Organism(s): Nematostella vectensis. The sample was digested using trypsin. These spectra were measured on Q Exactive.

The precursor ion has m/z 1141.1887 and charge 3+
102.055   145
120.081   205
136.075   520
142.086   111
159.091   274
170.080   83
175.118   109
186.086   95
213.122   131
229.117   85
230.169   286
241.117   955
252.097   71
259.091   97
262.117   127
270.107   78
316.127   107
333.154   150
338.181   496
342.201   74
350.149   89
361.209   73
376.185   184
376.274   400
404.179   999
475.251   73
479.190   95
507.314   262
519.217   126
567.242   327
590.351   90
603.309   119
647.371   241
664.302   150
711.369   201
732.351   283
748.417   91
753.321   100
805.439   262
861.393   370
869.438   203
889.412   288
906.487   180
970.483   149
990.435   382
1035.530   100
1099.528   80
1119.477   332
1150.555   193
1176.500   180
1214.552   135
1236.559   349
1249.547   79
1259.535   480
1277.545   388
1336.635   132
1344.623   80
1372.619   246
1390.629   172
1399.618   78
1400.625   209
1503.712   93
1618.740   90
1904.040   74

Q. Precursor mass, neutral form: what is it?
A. Neutral mass = 3 × (m/z − 1.00728) = 3420.544 Da.

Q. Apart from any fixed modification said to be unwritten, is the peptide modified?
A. Yes (a TMT 6/10/11-plex tag on the N-terminus, oxidation on M24 and a TMT 6/10/11-plex tag on K26).

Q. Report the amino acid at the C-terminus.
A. Lysine (K).

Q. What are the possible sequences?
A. (+229.16)-MNQEEEEGTIIDAFNAWDETGTGM(+15.99)MK(+229.16) (confidence 0.98)

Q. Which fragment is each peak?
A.
102.055  imm E
120.081  imm F
159.091  imm W
186.086  int NA
229.117  int ID
230.169  intact tag
259.091  int EE
262.117  int FN
333.154  int AFN
342.201  int IID
361.209  b1
376.274  y1
475.251  b2
507.314  y2
590.351  y3-CH4SO
603.309  b3
647.371  y4-CH4SO
711.369  y4
732.351  b4
748.417  y5-CH4SO
805.439  y6-CH4SO
861.393  b5
869.438  y6
906.487  y7-CH4SO
970.483  y7
990.435  b6
1035.530  y8-CH4SO
1099.528  y8
1119.477  b7
1150.555  y9-CH4SO
1176.500  b8
1214.552  y9
1249.547  a9
1259.535  b9-H2O
1277.545  b9
1336.635  y10-CH4SO
1372.619  b10-H2O
1390.629  b10
1400.625  y10
1503.712  b11
1618.740  b12